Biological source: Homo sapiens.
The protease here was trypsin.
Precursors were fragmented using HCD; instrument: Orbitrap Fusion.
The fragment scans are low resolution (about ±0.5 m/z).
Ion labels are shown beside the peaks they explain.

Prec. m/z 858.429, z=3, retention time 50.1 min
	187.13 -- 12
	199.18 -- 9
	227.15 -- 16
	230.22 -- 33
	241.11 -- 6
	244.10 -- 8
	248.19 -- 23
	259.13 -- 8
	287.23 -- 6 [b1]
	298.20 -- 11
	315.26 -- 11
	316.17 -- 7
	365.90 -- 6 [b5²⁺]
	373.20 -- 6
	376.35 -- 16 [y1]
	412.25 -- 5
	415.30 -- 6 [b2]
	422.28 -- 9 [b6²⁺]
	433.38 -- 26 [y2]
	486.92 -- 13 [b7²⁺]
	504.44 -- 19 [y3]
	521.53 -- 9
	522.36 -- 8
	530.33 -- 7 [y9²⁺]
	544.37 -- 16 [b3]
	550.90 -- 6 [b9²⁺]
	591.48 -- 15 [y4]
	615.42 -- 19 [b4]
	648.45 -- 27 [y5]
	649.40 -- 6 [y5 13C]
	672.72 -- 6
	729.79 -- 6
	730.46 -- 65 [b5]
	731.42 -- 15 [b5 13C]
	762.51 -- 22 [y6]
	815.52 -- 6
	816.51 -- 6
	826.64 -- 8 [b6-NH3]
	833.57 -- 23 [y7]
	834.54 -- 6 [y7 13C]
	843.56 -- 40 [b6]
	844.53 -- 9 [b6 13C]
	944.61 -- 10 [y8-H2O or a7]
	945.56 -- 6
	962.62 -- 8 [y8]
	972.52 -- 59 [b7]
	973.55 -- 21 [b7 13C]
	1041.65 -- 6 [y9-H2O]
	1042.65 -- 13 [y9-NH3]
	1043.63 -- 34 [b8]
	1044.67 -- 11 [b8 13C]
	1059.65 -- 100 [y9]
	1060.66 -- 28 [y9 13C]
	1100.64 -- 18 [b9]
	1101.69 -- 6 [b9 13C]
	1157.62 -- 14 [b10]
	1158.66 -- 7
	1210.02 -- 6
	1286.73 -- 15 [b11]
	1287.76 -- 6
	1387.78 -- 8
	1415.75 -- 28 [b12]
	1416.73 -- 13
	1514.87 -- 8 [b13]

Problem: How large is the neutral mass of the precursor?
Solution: Evaluating 3 × (m/z − 1.00728) gives 2572.265 Da.

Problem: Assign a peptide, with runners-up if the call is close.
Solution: [+229.1629]-GQEADLEAGGEEVPEANGSAGK[+229.1629] - 99%

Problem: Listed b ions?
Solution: b1, b2, b3, b4, b5, b6, b7, b8, b9, b10, b11, b12 and b13.